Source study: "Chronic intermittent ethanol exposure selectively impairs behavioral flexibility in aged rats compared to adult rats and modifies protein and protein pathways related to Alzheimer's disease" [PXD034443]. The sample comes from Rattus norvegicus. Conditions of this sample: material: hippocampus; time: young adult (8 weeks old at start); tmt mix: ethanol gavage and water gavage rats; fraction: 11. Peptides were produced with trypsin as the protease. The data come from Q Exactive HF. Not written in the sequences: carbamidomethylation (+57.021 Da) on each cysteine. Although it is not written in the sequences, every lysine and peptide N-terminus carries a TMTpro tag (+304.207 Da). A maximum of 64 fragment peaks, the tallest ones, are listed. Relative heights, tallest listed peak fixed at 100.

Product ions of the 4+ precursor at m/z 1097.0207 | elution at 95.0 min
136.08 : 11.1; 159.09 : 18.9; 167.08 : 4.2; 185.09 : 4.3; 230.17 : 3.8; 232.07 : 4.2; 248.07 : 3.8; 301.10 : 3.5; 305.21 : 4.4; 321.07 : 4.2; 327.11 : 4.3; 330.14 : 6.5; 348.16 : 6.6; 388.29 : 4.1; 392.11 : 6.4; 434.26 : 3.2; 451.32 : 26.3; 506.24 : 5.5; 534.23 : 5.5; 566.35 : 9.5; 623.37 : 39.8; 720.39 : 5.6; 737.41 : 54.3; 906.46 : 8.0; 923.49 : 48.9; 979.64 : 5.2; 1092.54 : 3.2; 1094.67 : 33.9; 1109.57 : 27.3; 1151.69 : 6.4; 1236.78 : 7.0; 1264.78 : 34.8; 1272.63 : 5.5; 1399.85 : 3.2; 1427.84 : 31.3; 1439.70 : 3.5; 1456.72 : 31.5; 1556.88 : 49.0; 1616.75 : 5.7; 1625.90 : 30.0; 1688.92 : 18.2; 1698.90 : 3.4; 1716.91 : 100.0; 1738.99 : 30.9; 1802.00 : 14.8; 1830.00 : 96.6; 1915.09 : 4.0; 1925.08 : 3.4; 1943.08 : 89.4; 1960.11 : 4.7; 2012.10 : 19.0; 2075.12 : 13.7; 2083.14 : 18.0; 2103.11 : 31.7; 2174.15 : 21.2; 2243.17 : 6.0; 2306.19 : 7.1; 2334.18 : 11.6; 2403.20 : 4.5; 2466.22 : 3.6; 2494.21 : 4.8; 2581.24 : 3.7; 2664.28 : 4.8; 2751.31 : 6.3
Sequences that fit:
* EKLDGLYECILCACCSTSCPSYWWNGDK | 99%
Formula: C172[13C]21H293N41[15N]6O58S5 | Calculated monoisotopic mass: 4384.0553 Da | Precursor error: -0.4 ppm | Explained intensity: 88% | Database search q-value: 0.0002 | Observed mass: 4384.054 Da | Order not shown by the fragments: K2-L3, T17-S18, P20-S21
Peak assignments:
ion	m/z
imm. Y	136.08
imm. W	159.09
int. PS-H2O	167.08
int. PS	185.09
int. CA	232.07
int. CS	248.07
whole tag	305.21
int. CC	321.07
int. PSY-H2O	330.14
int. PSY	348.16
int. CAC	392.11
b1	434.26
y1	451.32
int. PSYW	534.23
y2	566.35
y3	623.37
y4-NH3	720.39
y4	737.41
y5-NH3	906.46
y5	923.49
b3	979.64
y6-NH3	1092.54
b4	1094.67
y6	1109.57
b5	1151.69
a6	1236.78
b6	1264.78
y7	1272.63
a7	1399.85
b7	1427.84
y9-NH3	1439.70
y9	1456.72
b8	1556.88
y10	1616.75
a9	1688.92
b9-H2O	1698.90
b9	1716.91
a10	1802.00
b10	1830.00
a11	1915.09
b11-H2O	1925.08
b11	1943.08
a12	2075.12
b12	2103.11
b13	2174.15
a14	2306.19
b14	2334.18
a15	2466.22
b15	2494.21
b16	2581.24
b17-H2O	2664.28
b18-H2O	2751.31